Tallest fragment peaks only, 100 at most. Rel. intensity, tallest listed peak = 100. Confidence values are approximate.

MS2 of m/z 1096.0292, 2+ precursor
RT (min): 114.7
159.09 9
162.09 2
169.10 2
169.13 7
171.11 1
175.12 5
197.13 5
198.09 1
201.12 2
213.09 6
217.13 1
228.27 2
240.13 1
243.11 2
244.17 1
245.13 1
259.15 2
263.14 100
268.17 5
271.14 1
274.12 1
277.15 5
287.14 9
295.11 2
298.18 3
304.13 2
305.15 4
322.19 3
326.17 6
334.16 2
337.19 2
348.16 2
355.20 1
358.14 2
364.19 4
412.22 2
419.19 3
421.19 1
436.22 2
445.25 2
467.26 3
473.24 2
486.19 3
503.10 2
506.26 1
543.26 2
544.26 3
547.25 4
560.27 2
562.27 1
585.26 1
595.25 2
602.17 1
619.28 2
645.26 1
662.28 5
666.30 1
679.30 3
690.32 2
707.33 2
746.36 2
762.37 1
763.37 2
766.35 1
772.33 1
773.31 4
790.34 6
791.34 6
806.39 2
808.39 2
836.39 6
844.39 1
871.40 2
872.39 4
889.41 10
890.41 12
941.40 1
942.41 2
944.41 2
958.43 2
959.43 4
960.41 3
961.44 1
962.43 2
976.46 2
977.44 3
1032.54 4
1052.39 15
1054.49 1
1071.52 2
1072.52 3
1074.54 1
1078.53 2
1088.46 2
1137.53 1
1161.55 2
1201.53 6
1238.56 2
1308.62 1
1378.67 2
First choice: GHDGEVAGLPDIFSWFVTPF (confidence 75%)
Observed mass: 2190.044 Da
Ion assignments: imm. W at 159.09; y(2)-18 at 245.13; y(2) at 263.14; internal GLP at 268.17; internal VTP at 298.18; internal LPD at 326.17; y(3) at 364.19; y(4)-18 at 445.25; internal PDIFS at 560.27; b(6) at 595.25; b(7) at 666.30; a(9) at 808.39; b(9) at 836.39; b(12) at 1161.55; b(13) at 1308.62

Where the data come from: Taxonomy: Bombyx mori. The sample: material: whole animal; time: egg, freshly laid (white); stage: egg. The protease used was trypsin. Acquisition: HCD on Orbitrap Exploris 480.